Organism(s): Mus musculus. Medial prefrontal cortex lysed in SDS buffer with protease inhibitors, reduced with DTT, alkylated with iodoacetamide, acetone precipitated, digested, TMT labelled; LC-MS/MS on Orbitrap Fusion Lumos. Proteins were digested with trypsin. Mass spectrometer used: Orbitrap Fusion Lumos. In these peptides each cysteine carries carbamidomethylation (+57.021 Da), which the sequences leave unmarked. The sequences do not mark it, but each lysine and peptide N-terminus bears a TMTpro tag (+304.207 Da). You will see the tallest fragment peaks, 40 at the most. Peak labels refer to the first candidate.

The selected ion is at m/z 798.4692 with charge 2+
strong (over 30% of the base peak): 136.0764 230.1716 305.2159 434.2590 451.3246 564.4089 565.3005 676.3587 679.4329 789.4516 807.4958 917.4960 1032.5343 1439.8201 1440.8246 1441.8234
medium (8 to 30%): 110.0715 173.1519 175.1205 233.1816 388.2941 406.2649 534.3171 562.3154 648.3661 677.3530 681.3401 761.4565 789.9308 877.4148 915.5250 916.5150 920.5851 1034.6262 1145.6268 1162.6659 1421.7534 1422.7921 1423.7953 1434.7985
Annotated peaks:
| m/z | ion |
|---|---|
| 451.3246 | y1 |
| 564.4089 | y2 |
| 679.4329 | y3 |
| 807.4958 | y4 |
| 920.5851 | y5 |
| 1034.6262 | y6 |
| 1162.6659 | y7 |
| 434.2590 | b1 |
| 562.3154 | b2 |
| 676.3587 | b3 |
| 789.4516 | b4 |
| 917.4960 | b5 |
| 1032.5343 | b6 |
| 1145.6268 | b7 |
| 406.2649 | a1 |
| 534.3171 | a2 |
| 648.3661 | a3 |
| 761.4565 | a4 |
| 305.2159 | cleaved tag |
Putative IDs:
#1 EQNLQDIK (99%)
PTMs: only the fixed ones
Monoisotopic mass: 1594.9176 Da
Explained intensity: 60%
Bonds covered: 7 of 7
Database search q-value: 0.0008
Observed mass: 1594.924 Da